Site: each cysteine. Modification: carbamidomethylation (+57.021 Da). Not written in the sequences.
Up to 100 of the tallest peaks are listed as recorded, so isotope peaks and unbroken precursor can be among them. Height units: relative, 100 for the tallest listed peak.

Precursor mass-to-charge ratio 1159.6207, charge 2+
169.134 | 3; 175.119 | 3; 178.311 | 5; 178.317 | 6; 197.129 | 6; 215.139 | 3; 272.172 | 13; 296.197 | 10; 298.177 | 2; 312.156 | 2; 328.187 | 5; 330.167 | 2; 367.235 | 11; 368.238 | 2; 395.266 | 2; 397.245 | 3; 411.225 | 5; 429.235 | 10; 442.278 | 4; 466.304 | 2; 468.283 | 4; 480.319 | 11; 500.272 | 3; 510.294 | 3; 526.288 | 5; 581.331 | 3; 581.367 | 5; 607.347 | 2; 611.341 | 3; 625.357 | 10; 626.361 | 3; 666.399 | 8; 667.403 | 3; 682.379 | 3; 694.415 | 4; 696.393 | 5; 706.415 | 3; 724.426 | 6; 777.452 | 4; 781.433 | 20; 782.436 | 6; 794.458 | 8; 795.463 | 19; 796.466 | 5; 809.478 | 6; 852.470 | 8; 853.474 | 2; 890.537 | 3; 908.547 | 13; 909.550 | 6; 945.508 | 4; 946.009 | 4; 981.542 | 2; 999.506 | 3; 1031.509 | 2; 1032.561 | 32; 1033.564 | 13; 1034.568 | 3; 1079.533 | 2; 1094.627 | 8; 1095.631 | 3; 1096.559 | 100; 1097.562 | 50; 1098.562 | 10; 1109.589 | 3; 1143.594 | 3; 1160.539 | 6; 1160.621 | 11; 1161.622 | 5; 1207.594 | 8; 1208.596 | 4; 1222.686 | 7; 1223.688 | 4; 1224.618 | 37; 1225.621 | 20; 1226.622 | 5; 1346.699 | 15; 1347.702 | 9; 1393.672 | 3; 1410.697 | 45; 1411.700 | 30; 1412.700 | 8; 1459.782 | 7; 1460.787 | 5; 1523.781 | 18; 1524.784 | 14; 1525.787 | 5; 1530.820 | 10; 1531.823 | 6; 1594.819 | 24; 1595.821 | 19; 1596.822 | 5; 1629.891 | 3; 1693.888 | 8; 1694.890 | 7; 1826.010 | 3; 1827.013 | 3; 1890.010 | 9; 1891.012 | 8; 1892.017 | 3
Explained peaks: 169.134 internal-PV-CO, 175.119 y1, 197.129 internal-PV, 215.139 internal-IT, 272.172 y2, 296.197 internal-PVV, 298.177 internal-TPV, 312.156 internal-N[+0.9840]IT-H2O, 328.187 b3, 330.167 internal-N[+0.9840]IT, 367.235 internal-PVVA, 368.238 internal-PVVA iso1, 397.245 internal-TPVV, 411.225 b4-H2O, 429.235 b4, 442.278 y4, 480.319 internal-PVVAL, 526.288 b5, 607.347 b6-H2O, 625.357 b6, 626.361 b6 iso1, 666.399 internal-PVVALW, 667.403 internal-PVVALW iso1, 706.415 b7-H2O, 724.426 b7, 777.452 b8-H2O, 781.433 y7, 782.436 y7 iso1, 795.463 b8, 796.466 b8 iso1, 852.470 y8, 853.474 y8 iso1, 890.537 b9-H2O, 908.547 b9, 909.550 b9 iso1, 945.508 y17(2+), 946.009 y17(2+) iso1, 999.506 y9, 1032.561 y10-CH4SO, 1033.564 y10-CH4SO iso1, 1034.568 y10-CH4SO iso2, 1079.533 y10-NH3, 1094.627 b10, 1095.631 b10 iso1, 1096.559 y10, 1097.562 y10 iso1, 1098.562 y10 iso2, 1160.621 y11-CH4SO, 1161.622 y11-CH4SO iso1, 1207.594 y11-NH3, 1208.596 y11-NH3 iso1, 1222.686 b11, 1223.688 b11 iso1, 1224.618 y11, 1225.621 y11 iso1, 1226.622 y11 iso2, 1346.699 y12-CH4SO, 1347.702 y12-CH4SO iso1, 1393.672 y12-NH3, 1410.697 y12, 1411.700 y12 iso1, 1412.700 y12 iso2, 1459.782 y13-CH4SO, 1460.787 y13-CH4SO iso1, 1523.781 y13, 1524.784 y13 iso1, 1525.787 y13 iso2, 1530.820 y14-CH4SO, 1531.823 y14-CH4SO iso1, 1594.819 y14, 1595.821 y14 iso1, 1596.822 y14 iso2, 1629.891 y15-CH4SO, 1693.888 y15, 1694.890 y15 iso1, 1826.010 y17-CH4SO, 1827.013 y17-CH4SO iso1, 1890.010 y17, 1891.012 y17 iso1, 1892.017 y17 iso2
Candidate: VN[+0.9840]ITPVVALWQPM[+15.9949]APNQGLPR 98%
PTMs: deamidation on N2 and oxidation on M13; Monoisotopic mass: 2317.2253 Da; Bonds covered: 15 of 20; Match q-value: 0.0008; Protein match: Klotho (KL, Q9UEF7); Protein positions: 629-649; Observed mass: 2317.227 Da

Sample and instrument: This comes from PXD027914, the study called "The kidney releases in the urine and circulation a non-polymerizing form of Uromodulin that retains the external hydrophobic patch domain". Source species: Homo sapiens. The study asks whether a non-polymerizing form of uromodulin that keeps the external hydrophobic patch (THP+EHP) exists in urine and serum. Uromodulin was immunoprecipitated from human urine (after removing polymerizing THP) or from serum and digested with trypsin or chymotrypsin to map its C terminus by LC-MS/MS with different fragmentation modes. Recorded for this sample: method: Orbitrap Fusion Lumos, trypsin digest, EThcD. Protease for the digest: trypsin. Fragmentation technique: HCD.